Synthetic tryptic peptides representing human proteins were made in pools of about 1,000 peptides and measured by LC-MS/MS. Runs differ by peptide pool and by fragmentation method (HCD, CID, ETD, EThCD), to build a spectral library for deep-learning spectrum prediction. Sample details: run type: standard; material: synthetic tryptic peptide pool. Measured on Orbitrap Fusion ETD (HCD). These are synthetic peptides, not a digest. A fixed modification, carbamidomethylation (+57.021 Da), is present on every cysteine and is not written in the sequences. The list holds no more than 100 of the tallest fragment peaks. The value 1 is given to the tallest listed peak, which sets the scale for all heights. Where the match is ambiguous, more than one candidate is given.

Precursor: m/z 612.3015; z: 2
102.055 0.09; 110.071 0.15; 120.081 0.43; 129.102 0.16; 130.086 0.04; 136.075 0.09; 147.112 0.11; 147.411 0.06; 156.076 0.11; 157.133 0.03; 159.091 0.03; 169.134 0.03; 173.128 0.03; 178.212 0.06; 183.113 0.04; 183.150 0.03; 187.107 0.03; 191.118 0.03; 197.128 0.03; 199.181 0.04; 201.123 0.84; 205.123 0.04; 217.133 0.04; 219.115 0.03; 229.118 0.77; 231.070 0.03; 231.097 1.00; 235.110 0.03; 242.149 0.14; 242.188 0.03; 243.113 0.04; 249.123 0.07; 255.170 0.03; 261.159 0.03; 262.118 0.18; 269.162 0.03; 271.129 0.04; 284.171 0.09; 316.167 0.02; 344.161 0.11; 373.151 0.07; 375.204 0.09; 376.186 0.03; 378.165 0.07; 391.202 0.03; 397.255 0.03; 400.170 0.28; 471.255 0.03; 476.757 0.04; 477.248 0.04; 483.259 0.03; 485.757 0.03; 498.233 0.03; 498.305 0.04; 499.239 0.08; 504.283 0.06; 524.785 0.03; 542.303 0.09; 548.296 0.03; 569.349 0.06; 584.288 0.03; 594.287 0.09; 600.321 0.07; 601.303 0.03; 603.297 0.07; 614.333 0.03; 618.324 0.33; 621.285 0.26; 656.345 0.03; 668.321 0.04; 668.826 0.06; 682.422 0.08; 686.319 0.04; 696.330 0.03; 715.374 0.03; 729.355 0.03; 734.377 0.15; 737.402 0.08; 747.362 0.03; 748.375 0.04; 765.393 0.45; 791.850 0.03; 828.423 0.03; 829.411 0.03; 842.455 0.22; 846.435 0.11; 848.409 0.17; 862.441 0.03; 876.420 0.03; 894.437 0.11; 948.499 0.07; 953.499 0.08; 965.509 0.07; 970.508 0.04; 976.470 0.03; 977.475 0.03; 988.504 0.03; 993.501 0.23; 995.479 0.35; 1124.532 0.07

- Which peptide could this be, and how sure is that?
  VEFNLKDFPD
How sure: 0.99

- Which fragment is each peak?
  102.055 -> immonium E, 120.081 -> immonium F, 201.123 -> a2, 229.118 -> b2, 231.097 -> y2, 242.188 -> internal-LK, 262.118 -> internal-FN, 375.204 -> internal-FNL, 376.186 -> b3, 378.165 -> y3, 391.202 -> internal-KDF, 471.255 -> internal-NLKD, 504.283 -> internal-LKDF, 621.285 -> y5, 734.377 -> y6, 828.423 -> b7-H2O, 829.411 -> b7-NH3, 846.435 -> b7, 848.409 -> y7, 965.509 -> a8, 976.470 -> b8-NH3, 977.475 -> y8-H2O, 993.501 -> b8, 995.479 -> y8, 1124.532 -> y9

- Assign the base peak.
  Assignment for m/z 231.097: y2, i.e. the last 2 residues (PD), charge 1+.

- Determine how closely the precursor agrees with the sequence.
  Calculated m/z 612.3008 implies an error of +1.2 ppm.